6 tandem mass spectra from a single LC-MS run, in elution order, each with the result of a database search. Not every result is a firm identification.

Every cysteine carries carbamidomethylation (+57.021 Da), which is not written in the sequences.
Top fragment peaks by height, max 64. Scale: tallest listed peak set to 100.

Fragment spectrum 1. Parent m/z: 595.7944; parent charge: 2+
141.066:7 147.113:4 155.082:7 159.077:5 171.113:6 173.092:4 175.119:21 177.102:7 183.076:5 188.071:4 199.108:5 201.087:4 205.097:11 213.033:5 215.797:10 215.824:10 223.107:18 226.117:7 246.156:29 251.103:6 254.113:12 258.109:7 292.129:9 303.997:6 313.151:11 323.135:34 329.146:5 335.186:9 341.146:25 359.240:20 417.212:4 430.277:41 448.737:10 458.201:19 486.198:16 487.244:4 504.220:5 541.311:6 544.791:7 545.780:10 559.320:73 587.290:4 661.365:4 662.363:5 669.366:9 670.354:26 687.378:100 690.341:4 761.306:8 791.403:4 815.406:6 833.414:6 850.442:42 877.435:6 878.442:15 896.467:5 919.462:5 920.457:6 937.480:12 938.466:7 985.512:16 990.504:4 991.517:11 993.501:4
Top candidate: EAAS(-h2o)YQEALAR
Confidence in the match: low
Close rivals: E(-h2o)AASYQEALAR [very low]
The peaks do not settle the modification site.
Assignments, taking the likeliest candidate: AS(-h2o) internal = 141.07; a2 = 173.09; y1 = 175.12; b2-H2O = 183.08; b2 = 201.09; y2 = 246.16; b3-H2O = 254.11; QE internal = 258.11; YQ internal = 292.13; a4 = 313.15; b4-H2O = 323.14; QEA internal = 329.15; y6-H2O^2+ = 335.19; b4 = 341.15; y3 = 359.24; y7-NH3^2+ = 417.21; y4 = 430.28; b5-H2O = 486.20; y9-NH3^2+ = 487.24; y5-H2O = 541.31; y5 = 559.32; y6-H2O = 669.37; y6-NH3 = 670.35; y6 = 687.38; b7 = 761.31; y7-NH3 = 833.41; y7 = 850.44; y8 = 919.46; y9 = 990.50

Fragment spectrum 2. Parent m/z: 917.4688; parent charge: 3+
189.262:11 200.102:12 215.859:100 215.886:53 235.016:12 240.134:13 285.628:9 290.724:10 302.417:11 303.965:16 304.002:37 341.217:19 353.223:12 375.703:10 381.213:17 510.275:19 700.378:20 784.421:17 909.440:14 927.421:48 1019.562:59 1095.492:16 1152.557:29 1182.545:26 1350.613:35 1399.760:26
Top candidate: ASDEREPAAPASPAPSPVPSPTPAQPPK picked at isotope +1
Confidence in the match: low
Close rivals: none found
Assignments: AQ internal = 200.10; PAA internal = 240.13; y3 = 341.22; PSPV internal = 381.21; y10^2+ = 510.28; y14^2+ = 700.38; y16^2+ = 784.42; b9 = 927.42; y10 = 1019.56; b11 = 1095.49; b12 = 1182.55; b14 = 1350.61; y14 = 1399.76

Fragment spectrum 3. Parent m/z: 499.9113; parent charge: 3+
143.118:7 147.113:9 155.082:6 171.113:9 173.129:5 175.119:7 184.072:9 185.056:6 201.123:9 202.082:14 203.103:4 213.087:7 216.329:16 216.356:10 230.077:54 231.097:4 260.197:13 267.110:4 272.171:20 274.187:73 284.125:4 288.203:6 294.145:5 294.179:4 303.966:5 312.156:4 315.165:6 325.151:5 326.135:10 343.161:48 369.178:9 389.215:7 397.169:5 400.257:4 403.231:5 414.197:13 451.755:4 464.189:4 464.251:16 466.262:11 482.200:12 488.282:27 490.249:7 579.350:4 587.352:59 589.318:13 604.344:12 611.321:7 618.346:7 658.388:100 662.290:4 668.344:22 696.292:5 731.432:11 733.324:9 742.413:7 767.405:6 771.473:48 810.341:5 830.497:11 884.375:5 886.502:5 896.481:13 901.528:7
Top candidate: HESQVDNVVN(deam)DLK
Confidence in the match: fairly high
Close rivals: none found
Assignments: y1 = 147.11; y2 = 260.20; b2 = 267.11; b4-H2O = 464.19; b4 = 482.20; y4 = 490.25; y5 = 589.32; b6 = 696.29; b7 = 810.34

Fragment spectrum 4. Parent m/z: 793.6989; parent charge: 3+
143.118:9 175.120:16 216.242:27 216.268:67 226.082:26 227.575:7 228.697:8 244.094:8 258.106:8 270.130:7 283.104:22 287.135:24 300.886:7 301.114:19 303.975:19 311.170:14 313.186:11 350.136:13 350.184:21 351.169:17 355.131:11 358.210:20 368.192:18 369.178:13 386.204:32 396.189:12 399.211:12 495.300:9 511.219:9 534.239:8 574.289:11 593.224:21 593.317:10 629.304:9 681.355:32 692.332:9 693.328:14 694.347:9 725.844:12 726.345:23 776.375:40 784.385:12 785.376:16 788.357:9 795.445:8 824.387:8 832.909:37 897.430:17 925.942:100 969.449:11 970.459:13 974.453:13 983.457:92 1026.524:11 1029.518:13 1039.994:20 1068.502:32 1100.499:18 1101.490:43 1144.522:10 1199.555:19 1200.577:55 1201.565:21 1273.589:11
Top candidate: ENGIN(deam)GELTSTDRETAEEVSAR
Confidence in the match: fairly high
Close rivals: none found
Assignments: y1 = 175.12; b2-H2O = 226.08; b2 = 244.09; b3-H2O = 283.10; b3 = 301.11; b4-H2O = 396.19; b5-H2O = 511.22; y10^2+ = 574.29; y13^2+ = 725.84; y14^2+ = 776.38; y15-NH3^2+ = 824.39; y15^2+ = 832.91; y16^2+ = 897.43; y17^2+ = 925.94; y9-NH3 = 974.45; y18^2+ = 983.46; y19^2+ = 1039.99; y20^2+ = 1068.50

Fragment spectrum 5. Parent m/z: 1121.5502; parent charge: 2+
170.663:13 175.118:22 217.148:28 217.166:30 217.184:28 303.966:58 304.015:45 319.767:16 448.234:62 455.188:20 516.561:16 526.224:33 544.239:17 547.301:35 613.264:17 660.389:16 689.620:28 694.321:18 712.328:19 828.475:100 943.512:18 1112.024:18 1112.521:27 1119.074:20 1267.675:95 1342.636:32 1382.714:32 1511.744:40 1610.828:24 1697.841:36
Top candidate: ENTQASVEDPLNDPALVCIR picked at isotope +1
Confidence in the match: high
Close rivals: none found
Assignments: y1 = 175.12; y3 = 448.23; b4-H2O = 455.19; b5-H2O = 526.22; b5 = 544.24; y4 = 547.30; b6-H2O = 613.26; y5 = 660.39; b7-H2O = 712.33; y7 = 828.48; y8 = 943.51; precursor-H2O^2+ = 1112.02; precursor-NH3^2+ = 1112.52; y11 = 1267.68; y12 = 1382.71; y13 = 1511.74; y14 = 1610.83; y15 = 1697.84

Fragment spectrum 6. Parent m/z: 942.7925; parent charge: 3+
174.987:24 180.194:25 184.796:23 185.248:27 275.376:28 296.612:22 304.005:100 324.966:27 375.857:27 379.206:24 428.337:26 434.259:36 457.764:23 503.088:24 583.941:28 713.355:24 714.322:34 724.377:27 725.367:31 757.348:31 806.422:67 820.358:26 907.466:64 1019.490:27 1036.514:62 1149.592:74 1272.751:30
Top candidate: HQLPFTP(ox)GMEFSGMVLETGTDVSTVK picked at isotope +2
Confidence in the match: low
Close rivals: HQLPFTPGM(ox)EFSGMVLETGTDVSTVK picked at isotope +2 [very low]; HQLPFTPGMEFSGM(ox)VLETGTDVSTVK picked at isotope +2 [very low]
The peaks do not settle the modification site.
Assignments, taking the likeliest candidate: b3 = 379.21; y4 = 434.26; b13-H2O^2+ = 714.32; b6 = 724.38; y8 = 806.42; y9 = 907.47; y10-NH3 = 1019.49; y10 = 1036.51; y11 = 1149.59

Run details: Organism(s): Bos taurus. Tissue homogenised with beads, protein extracted and digested with the PreOmics iST kit; peptides in 3% acetonitrile/0.1% formic acid analysed by label-free nanoLC-MS/MS on an M-Class UPLC coupled to a Q Exactive HF-X; MaxQuant/Andromeda search. Protein cleavage by trypsin. Tandem mass spectra were obtained by HCD.